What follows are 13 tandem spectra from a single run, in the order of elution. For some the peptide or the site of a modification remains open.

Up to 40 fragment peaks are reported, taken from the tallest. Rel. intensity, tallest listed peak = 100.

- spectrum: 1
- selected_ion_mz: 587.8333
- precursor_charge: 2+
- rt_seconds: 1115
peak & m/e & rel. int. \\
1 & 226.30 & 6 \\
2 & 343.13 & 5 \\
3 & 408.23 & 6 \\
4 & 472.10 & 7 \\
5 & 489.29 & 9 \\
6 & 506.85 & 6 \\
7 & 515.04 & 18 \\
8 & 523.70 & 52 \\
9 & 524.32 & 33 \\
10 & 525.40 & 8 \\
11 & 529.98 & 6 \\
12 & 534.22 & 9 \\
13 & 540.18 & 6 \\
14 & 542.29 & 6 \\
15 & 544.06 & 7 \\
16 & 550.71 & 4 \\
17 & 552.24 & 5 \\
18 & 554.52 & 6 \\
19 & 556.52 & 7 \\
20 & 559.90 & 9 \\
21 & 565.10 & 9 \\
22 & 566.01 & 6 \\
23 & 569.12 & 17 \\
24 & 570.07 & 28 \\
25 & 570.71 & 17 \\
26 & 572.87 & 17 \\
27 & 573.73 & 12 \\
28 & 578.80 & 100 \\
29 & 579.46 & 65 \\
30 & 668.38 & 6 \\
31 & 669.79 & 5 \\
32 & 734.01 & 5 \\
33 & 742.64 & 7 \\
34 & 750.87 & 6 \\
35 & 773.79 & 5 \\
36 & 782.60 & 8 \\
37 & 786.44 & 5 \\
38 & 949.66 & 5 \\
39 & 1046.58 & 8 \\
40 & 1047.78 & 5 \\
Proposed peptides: {"KPGASVKVSC[Propionamide]K": 0.45}
Annotation:
- 226.30: b2
- 408.23: y3
- 489.29: y4-H2O
- 515.04: b10++ or y10-H2O++
- 523.70: y10++
- 540.18: b6
- 578.80: precursor-H2O++
- 668.38: b7
- 949.66: y9
- 1046.58: y10

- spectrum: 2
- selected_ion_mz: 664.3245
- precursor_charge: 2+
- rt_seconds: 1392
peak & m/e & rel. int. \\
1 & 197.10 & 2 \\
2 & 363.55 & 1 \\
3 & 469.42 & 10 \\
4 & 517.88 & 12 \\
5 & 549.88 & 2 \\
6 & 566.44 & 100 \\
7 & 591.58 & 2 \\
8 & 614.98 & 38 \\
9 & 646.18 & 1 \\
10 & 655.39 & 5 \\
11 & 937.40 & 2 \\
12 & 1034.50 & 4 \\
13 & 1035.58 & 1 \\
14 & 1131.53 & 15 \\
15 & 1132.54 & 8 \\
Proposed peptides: {"VPPPPPC[Carbamidomethyl]C[Propionamide]HPR": 0.35}
Annotation:
- 197.10: b2
- 469.42: y7++
- 517.88: y8++
- 566.44: y9++
- 614.98: y10++
- 655.39: precursor-H2O++
- 937.40: y7
- 1034.50: y8
- 1035.58: y8 M+1
- 1131.53: y9
- 1132.54: y9 M+1

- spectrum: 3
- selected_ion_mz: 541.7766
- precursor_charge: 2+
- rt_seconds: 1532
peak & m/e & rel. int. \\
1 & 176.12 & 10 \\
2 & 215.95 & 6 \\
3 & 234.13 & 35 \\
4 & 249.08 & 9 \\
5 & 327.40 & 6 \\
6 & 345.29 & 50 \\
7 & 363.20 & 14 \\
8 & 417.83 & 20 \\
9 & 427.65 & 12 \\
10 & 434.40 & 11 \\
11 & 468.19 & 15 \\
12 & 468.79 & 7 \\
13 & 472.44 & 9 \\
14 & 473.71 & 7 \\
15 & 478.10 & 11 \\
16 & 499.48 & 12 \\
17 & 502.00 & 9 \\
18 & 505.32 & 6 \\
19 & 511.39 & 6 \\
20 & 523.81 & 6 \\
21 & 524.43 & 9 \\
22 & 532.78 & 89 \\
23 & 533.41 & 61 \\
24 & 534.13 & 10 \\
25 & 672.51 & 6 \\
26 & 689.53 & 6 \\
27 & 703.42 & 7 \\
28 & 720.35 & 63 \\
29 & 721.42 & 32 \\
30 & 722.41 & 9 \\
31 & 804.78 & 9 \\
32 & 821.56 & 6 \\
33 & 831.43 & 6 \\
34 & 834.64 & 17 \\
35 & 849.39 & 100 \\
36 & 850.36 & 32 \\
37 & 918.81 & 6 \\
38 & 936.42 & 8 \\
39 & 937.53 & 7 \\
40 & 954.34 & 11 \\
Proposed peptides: unidentified

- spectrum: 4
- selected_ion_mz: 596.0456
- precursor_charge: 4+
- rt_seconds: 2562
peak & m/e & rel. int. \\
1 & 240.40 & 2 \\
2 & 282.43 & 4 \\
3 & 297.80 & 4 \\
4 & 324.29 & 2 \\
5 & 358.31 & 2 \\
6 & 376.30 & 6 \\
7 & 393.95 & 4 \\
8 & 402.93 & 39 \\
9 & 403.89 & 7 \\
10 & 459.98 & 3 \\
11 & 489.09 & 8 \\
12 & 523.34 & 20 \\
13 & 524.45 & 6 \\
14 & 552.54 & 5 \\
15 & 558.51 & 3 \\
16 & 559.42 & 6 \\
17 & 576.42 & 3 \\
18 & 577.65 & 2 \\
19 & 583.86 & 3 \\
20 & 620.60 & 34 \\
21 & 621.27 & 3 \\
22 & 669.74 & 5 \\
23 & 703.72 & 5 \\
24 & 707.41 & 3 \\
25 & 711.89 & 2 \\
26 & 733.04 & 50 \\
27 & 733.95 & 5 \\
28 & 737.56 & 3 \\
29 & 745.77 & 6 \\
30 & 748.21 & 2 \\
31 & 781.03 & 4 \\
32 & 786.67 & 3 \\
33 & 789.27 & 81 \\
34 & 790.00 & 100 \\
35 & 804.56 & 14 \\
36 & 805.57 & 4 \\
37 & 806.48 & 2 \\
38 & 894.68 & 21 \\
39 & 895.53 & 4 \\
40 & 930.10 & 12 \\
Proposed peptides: {"KGETFSC[Propionamide]M[Oxidation]VGHEALPLAFTQK": 0.65}
Annotation:
- 358.31: y3-H2O
- 376.30: y3
- 402.93: y7++
- 489.09: b13+++
- 523.34: y4
- 524.45: y4 M+1
- 559.42: y10++
- 576.42: y5-H2O
- 620.60: b17+++
- 707.41: y6
- 733.04: b13++ or y19+++
- 789.27: b14++
- 804.56: y7
- 805.57: y7 M+1
- 894.68: b16++
- 930.10: b17++

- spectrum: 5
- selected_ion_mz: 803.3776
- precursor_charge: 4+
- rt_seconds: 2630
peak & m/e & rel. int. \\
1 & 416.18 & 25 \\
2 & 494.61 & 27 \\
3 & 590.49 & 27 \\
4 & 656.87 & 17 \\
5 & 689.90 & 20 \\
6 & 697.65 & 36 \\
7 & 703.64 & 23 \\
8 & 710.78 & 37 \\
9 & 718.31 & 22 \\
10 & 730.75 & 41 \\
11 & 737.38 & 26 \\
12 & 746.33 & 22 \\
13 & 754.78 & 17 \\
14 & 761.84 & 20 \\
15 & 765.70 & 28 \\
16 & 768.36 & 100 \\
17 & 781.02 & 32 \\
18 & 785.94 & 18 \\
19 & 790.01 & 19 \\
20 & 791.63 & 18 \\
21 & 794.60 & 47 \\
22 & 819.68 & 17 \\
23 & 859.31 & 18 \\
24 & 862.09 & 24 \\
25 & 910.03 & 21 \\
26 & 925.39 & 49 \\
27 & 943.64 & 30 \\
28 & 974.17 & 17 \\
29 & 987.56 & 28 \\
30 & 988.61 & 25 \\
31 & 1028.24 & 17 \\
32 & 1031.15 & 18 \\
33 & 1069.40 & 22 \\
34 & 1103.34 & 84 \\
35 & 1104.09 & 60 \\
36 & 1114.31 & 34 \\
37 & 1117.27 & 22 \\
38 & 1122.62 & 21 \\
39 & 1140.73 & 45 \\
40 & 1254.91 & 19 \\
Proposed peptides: {"NFPPSQDASGDLYTTSSQLTLPATQC[Propionamide]PDGK": 0.40}
Annotation:
- 416.18: y4
- 494.61: y9++
- 590.49: y5
- 718.31: y6
- 765.70: y14++
- 768.36: b7-H2O
- 859.31: y16++
- 910.03: y17++
- 987.56: y9

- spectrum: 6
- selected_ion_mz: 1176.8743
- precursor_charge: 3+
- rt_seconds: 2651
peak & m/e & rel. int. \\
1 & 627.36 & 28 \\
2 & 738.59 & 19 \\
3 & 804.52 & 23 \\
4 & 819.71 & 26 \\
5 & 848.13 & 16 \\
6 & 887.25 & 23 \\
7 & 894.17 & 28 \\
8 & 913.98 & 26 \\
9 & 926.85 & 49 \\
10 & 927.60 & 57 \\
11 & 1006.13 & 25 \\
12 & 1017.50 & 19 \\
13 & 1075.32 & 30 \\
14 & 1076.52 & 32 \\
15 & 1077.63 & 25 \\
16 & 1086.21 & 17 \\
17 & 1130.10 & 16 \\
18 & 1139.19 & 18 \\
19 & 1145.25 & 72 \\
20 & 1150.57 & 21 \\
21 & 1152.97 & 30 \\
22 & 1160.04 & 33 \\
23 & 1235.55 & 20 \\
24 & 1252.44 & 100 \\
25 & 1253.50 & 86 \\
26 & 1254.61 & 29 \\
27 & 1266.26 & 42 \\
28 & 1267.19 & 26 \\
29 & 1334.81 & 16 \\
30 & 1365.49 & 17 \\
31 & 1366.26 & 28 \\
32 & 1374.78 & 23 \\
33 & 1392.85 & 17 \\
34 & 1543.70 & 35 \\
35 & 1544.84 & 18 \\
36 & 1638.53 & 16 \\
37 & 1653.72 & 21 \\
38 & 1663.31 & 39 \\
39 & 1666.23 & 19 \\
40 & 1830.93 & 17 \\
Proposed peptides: {"SAVQGPPERDLC[Carbamidomethyl]GC[Propionamide]YSVSSVLPGC[Carbamidomethyl]AEPWNHGK": 0.35}
Annotation:
- 738.59: y6
- 1130.10: b21-H2O++
- 1139.19: b21++
- 1150.57: b11
- 1235.55: y11-NH3
- 1252.44: y11
- 1253.50: y11 M+1
- 1365.49: y12
- 1543.70: y27++
- 1638.53: y15
- 1663.31: b30++

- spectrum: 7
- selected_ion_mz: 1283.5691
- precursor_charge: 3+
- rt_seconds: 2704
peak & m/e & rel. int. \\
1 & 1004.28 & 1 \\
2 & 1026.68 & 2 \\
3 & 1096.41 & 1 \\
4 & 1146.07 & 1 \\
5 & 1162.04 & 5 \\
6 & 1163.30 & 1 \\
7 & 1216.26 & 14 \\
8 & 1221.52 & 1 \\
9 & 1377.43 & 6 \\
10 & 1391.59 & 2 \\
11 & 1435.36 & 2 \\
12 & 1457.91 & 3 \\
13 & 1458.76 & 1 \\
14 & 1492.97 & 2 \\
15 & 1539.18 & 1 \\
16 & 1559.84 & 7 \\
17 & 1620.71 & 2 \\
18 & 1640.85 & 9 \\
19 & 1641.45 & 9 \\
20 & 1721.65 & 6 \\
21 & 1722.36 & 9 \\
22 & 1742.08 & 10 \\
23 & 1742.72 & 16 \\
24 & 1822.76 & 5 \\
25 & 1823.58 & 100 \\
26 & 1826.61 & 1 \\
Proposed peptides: no peptide assigned

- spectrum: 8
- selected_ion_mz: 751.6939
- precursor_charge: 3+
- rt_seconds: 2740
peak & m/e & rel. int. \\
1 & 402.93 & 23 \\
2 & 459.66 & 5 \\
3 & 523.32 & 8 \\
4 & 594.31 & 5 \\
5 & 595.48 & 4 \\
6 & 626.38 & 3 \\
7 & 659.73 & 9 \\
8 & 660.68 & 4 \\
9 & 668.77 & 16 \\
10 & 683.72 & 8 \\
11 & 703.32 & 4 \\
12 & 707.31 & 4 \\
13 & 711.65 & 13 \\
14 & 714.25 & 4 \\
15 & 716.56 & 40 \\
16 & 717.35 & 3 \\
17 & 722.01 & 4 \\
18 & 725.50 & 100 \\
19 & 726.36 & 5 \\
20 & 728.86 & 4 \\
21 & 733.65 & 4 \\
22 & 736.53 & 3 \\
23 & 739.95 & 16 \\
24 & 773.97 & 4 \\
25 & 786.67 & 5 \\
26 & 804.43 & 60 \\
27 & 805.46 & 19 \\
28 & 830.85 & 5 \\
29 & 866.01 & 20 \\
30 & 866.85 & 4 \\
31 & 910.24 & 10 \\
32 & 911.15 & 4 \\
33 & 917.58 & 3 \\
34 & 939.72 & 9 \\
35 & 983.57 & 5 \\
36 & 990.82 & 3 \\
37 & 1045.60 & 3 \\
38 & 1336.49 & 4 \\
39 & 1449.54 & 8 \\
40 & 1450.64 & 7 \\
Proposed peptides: {"GETFSC[Carbamidomethyl]M[Oxidation]VGHE[Methyl]ALPLAFTQK": 0.80}
Annotation:
- 402.93: y7++
- 523.32: y4
- 594.31: y5
- 659.73: b12-H2O++
- 668.77: b12++
- 707.31: y6
- 716.56: b13-H2O++
- 725.50: b13++
- 773.97: b14++
- 804.43: y7
- 805.46: y7 M+1
- 866.01: b16++
- 910.24: y16++ or b8-H2O
- 917.58: y8
- 939.72: b17++
- 983.57: y17++
- 1336.49: b12
- 1449.54: b13
- 1450.64: b13 M+1

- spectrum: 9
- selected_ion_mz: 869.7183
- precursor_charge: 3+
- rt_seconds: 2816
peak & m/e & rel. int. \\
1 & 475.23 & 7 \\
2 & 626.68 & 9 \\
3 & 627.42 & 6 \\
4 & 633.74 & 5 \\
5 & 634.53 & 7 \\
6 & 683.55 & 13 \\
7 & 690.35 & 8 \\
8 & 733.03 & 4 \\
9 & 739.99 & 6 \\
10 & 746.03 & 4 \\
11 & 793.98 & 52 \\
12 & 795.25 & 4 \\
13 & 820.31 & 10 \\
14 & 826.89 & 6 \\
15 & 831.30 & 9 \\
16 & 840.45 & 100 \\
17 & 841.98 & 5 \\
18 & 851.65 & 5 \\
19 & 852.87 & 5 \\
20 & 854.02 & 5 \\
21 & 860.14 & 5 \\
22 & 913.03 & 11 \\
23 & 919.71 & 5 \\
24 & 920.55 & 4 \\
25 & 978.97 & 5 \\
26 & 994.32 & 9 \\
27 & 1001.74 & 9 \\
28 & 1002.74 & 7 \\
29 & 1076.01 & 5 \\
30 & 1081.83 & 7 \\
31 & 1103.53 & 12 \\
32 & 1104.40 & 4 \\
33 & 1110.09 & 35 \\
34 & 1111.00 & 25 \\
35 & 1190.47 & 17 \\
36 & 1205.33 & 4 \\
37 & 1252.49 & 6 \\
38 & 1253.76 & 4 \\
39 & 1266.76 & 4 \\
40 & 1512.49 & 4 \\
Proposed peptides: {"DLC[Propionamide]GC[Carbamidomethyl]YSVSSVLPGC[Carbamidomethyl]AEPWNHGK": 0.35}
Annotation:
- 626.68: y11++
- 683.55: y12++
- 733.03: y13++
- 793.98: y21+++
- 820.31: y15++
- 831.30: y22+++
- 913.03: y17++
- 994.32: y18++
- 1190.47: y21++
- 1252.49: y11

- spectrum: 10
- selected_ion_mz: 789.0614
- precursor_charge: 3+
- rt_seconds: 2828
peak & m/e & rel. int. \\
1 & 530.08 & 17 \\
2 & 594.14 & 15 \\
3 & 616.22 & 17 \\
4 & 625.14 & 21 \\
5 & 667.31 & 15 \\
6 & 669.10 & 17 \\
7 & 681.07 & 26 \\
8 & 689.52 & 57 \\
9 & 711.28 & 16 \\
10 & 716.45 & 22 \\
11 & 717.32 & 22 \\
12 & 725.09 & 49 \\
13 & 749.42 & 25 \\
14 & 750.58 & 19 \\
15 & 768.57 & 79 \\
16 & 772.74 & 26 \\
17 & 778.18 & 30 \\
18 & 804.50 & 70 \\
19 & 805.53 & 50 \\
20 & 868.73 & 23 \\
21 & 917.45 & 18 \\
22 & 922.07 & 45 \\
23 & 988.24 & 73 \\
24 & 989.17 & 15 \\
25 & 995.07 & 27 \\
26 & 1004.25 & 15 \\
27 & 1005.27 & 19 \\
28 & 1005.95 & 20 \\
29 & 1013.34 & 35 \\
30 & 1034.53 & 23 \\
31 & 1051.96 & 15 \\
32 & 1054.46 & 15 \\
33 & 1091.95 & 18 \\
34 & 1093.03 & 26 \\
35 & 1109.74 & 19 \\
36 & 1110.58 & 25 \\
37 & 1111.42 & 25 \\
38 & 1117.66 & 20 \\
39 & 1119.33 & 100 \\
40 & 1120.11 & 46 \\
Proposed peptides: {"KGE[Methyl]TFSC[Carbamidomethyl]MVGHEALPLAFTQK": 0.75}
Annotation:
- 594.14: y5
- 625.14: b11++
- 689.52: b12++
- 725.09: b13++
- 804.50: y7
- 917.45: y8
- 922.07: b17++
- 1054.46: b9
- 1111.42: b10
- 1117.66: y10
- 1119.33: y20++

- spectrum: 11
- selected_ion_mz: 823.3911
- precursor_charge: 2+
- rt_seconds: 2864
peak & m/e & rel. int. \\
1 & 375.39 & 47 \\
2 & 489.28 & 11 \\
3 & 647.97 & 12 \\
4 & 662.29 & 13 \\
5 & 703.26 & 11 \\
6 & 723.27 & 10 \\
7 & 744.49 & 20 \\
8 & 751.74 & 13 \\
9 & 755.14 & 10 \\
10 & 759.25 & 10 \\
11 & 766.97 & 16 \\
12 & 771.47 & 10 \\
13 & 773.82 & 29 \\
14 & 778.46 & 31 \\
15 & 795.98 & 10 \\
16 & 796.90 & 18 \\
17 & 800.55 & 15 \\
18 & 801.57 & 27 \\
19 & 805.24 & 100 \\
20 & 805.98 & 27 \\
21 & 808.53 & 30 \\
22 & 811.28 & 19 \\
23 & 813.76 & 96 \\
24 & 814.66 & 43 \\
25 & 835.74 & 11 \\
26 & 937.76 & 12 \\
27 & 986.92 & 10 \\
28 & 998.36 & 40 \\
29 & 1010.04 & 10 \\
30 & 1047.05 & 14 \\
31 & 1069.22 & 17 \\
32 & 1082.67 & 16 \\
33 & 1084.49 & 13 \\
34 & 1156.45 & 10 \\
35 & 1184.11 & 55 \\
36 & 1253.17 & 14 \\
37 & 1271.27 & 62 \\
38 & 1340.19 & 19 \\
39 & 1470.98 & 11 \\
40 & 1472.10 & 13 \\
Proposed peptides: not identified

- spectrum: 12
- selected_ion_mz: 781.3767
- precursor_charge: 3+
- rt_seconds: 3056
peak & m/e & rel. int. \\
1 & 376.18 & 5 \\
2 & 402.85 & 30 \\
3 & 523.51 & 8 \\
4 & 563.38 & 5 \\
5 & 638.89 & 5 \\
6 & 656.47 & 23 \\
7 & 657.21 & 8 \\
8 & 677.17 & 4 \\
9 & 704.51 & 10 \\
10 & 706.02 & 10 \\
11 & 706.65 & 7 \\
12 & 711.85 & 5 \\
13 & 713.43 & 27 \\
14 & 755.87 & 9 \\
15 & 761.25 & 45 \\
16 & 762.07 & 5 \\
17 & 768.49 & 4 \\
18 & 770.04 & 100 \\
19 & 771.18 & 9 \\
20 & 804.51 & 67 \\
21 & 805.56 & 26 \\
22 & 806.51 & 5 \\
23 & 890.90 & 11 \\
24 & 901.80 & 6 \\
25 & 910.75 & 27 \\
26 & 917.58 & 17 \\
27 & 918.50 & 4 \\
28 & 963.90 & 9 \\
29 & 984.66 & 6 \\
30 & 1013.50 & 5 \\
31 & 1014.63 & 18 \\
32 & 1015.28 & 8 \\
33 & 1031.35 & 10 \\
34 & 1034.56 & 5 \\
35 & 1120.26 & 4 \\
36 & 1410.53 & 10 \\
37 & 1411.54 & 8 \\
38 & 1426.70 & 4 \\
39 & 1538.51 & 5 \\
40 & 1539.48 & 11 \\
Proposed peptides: {"KGETFSC[Trioxidation]MVGHEALPLAFTQK": 0.85}
Share of listed intensity explained: 80%
Bond coverage: 10 of 20
Annotation:
- 376.18: y3
- 402.85: y7++
- 523.51: y4
- 563.38: b5
- 656.47: y12++ or b18+++
- 704.51: b13-H2O++
- 706.02: y13++
- 713.43: b13++
- 761.25: b14-H2O++ or b14-NH3++
- 770.04: b14++
- 804.51: y7
- 805.56: y7 M+1
- 890.90: y16++
- 910.75: b17++
- 917.58: y8
- 918.50: y8 M+1
- 963.90: y17++
- 1013.50: b9-H2O
- 1014.63: y18++
- 1031.35: b9
- 1034.56: b19++
- 1538.51: b14

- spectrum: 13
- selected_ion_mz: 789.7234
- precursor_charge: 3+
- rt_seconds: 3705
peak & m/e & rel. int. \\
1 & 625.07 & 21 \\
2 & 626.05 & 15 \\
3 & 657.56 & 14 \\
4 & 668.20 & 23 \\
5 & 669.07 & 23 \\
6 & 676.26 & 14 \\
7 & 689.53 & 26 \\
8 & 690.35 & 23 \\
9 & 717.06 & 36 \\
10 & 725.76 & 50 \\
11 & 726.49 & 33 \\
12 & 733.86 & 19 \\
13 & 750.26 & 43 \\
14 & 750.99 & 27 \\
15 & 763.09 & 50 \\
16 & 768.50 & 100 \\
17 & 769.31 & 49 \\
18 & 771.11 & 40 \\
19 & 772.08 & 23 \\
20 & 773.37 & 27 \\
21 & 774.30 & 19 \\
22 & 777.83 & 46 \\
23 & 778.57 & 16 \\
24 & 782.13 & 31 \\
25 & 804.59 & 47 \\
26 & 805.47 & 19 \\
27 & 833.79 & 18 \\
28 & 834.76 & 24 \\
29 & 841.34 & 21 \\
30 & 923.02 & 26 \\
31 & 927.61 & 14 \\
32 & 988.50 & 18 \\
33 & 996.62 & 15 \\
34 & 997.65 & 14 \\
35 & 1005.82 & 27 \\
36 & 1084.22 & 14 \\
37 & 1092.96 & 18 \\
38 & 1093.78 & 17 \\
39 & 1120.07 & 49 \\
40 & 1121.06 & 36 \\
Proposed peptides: no peptide assigned

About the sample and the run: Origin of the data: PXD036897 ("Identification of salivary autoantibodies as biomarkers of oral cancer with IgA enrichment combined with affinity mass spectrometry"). The analysed material came from Homo sapiens. The sample: run type: fraction series; strain: OECM-1 and SCC4 cell lysate (mixed); material: antigens immunoprecipitated with salivary IgA; treatment: pull-down with pooled salivary IgA (peptide M beads); extract: SDS-PAGE in-gel tryptic digest; fraction: gel slice 05. The enzyme used for digestion was trypsin. Acquisition details: instrument LTQ Orbitrap XL, fragmentation CID. The fragment scans are low resolution (about ±0.5 m/z).